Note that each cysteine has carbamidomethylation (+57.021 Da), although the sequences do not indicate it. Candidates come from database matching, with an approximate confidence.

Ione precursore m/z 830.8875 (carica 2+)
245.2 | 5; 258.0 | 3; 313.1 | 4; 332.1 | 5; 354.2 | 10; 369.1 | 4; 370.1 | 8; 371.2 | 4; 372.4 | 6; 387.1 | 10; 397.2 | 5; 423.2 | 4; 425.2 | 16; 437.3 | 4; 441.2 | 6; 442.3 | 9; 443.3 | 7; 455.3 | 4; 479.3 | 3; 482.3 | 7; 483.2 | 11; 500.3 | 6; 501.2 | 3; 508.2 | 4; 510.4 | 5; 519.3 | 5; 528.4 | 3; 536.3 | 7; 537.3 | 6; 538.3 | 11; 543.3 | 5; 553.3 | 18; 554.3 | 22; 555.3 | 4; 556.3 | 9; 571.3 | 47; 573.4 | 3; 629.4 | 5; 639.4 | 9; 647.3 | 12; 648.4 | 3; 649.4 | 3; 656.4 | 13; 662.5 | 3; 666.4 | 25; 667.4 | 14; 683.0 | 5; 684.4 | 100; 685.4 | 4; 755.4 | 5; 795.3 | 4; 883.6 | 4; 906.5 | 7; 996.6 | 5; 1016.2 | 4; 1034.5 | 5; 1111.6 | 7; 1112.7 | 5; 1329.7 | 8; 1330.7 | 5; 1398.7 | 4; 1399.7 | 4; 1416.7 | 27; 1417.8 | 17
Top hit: [-17.0265]-QKQMQQKLDSMSPE (confidence 0.98)
Mods: cyclisation to pyroglutamate on the N-terminus | Elemental formula: C68H113N19O25S2 | Matched intensity: 27% | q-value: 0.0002 | Precursor neutral mass: 1659.760 Da
Annotated peaks:
- 1416.7: b12
- 1417.8: b12 isotope
- 656.4: b11-H2O^2
- 647.3: y11^2 or y6-H2O
- 556.3: b9^2
- 442.3: b7^2
- 1329.7: b11
- 1111.6: b9
- 906.5: y8
- 482.3: b4-NH3
- 332.1: y3
- 1034.5: y9
- 1330.7: b11 isotope
- 755.4: b6
- 996.6: b8
- 1112.7: b9 isotope
- 245.2: y2
- 1399.7: b12-NH3
- 1398.7: b12-H2O
- 883.6: b7

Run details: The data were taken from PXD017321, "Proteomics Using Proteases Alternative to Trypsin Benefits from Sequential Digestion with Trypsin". The sample was sourced from Schizosaccharomyces pombe OY26. The sample: strain: oy26; material: whole cell lysate; extract: in-gel digest with GluC. The sample was digested using Glu-C. The spectra come from LTQ Orbitrap Elite, and fragmentation was by CID. Fragment tolerance: 0.5 m/z.